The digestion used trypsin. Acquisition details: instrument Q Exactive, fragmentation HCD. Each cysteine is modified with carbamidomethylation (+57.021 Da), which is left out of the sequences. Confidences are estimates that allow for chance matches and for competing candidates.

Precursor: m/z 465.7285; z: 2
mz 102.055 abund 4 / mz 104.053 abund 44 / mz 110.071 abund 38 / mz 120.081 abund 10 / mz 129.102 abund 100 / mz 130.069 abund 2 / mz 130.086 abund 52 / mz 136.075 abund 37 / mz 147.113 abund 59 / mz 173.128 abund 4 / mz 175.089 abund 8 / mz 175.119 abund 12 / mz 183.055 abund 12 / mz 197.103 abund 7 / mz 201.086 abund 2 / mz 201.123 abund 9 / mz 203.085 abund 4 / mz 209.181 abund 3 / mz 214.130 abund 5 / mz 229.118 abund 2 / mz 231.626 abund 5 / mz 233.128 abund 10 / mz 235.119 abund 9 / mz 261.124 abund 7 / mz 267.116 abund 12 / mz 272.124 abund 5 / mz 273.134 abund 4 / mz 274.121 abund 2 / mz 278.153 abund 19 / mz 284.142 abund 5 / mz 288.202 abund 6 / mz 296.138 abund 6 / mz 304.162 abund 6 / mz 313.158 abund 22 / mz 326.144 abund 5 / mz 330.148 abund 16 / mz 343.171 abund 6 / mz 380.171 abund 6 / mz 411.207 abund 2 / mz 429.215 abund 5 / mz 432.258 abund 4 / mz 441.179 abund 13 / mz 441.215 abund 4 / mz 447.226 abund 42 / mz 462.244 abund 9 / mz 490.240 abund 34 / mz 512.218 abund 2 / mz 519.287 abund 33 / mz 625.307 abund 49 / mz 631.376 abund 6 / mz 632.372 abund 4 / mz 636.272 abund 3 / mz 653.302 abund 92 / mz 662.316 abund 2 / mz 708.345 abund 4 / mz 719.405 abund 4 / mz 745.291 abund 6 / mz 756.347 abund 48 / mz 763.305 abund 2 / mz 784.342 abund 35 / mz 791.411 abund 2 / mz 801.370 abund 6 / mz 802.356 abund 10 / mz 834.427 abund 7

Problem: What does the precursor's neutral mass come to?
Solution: With 1.00728 as the proton mass, (m/z − 1.00728) × 2 = 929.442 Da.

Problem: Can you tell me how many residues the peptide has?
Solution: Peptide length = 7 residues.

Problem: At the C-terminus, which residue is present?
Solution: Lysine [K].

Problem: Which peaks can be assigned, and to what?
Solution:
  147.113 y1 +K
  278.153 y2 +M
  441.215 y3 +Y
  214.130 b2 +GR
  343.171 b3 +E
  490.240 b4 +F
  653.302 b5 +Y
  784.342 b6 +M
  129.102 y1-18
  130.086 y1-17
  261.124 y2-17
  197.103 b2-17
  326.144 b3-17
  636.272 b5-17
  462.244 a4
  625.307 a5
  756.347 a6
  102.055 imm E
  104.053 imm M
  120.081 imm F
  136.075 imm Y

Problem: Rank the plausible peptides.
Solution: GREFYMK, probability 0.98

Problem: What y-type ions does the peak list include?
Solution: y1, y2 and y3.

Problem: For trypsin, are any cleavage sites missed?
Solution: Yes; the enzyme missed 1, after R2.